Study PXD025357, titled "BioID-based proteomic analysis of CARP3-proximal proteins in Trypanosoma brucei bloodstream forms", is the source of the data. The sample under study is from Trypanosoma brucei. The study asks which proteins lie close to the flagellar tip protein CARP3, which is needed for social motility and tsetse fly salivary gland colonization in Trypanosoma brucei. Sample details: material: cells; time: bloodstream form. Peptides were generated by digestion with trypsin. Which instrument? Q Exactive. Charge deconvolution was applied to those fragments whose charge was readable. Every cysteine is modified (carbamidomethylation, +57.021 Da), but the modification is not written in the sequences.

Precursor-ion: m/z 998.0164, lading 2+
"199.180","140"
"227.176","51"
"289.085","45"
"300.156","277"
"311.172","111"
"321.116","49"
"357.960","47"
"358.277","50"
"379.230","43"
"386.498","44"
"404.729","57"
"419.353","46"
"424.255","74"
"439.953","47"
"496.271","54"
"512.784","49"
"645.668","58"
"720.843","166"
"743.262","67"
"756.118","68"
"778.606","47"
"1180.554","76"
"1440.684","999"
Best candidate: LIAGSLPYCFEDIDLLR
Reliability: 60%
Ion assignments: {"1180.554": "y9", "1440.684": "y11", "720.843": "y11^2+", "227.176": "b2", "424.255": "b5-H2O", "199.180": "a2"}